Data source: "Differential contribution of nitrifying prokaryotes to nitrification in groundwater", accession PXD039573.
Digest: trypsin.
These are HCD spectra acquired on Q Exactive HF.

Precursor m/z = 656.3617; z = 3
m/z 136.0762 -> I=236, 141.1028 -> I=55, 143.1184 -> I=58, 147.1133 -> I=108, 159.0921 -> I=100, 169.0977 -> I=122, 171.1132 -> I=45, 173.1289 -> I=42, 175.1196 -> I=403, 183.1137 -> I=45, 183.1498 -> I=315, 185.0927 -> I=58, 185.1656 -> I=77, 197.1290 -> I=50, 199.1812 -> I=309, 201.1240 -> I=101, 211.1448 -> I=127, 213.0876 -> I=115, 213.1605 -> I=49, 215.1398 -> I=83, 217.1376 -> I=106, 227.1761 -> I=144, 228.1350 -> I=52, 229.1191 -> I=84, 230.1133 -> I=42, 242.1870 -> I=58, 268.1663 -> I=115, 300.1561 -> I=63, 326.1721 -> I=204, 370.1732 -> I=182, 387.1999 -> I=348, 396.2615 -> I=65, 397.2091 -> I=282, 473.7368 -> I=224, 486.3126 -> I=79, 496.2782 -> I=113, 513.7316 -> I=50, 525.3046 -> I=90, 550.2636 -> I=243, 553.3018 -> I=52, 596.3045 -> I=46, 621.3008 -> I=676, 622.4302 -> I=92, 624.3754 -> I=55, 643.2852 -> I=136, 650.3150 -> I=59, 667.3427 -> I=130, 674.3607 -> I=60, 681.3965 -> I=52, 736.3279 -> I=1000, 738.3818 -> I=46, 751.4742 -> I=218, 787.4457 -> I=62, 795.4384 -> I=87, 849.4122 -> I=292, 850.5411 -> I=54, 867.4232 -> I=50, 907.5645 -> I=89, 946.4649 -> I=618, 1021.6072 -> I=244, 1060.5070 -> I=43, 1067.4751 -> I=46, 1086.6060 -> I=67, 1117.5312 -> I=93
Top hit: LLKPAVEVGNPLDAYPDR - firm, 99%
Modifications: none; Molecular formula: C89H143N23O27; Precursor error: +5.5 ppm; Matched intensity: 80%; Measured neutral mass: 1966.063 Da
Explained peaks:
136.0762  immonium Y
141.1028  int(PA-CO)
143.1184  int(AV-CO)
169.0977  int(PA)
171.1132  int(AV)
175.1196  y1
183.1498  int(PL-CO)
185.0927  int(PD-CO)
199.1812  a2
201.1240  int(VE-CO)
211.1448  int(PL)
213.0876  int(PD)
227.1761  b2
229.1191  int(VE)
242.1870  int(LK)
268.1663  int(PAV)
300.1561  int(AVE)
326.1721  int(PLD)
370.1732  y3-NH3
387.1999  y3
396.2615  int(KPAV)
397.2091  int(PAVE)
473.7368  y8 2+
496.2782  int(PAVEV)
550.2636  y4
553.3018  int(PAVEVG)
621.3008  y5
622.4302  b6
736.3279  y6
751.4742  b7
849.4122  y7
850.5411  b8
907.5645  b9
946.4649  y8
1021.6072  b10
1060.5070  y9
1117.5312  y10